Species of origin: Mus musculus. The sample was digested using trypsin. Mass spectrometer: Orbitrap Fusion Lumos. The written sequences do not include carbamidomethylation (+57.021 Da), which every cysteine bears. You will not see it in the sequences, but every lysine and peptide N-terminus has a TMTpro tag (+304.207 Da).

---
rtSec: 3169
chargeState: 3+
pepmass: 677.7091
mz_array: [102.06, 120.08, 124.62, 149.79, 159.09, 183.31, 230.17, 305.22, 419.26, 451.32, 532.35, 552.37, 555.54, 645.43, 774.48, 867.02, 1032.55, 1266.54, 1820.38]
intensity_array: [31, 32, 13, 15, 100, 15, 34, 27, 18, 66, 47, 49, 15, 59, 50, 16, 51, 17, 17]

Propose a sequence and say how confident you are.
#1 NLLEEEWNFTK | confident, 99%

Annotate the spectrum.
102.06 is imm. E; 120.08 is imm. F; 159.09 is imm. W; 305.22 is intact tag; 419.26 is b1; 451.32 is y1; 532.35 is b2; 552.37 is y2; 645.43 is b3; 774.48 is b4; 1032.55 is b6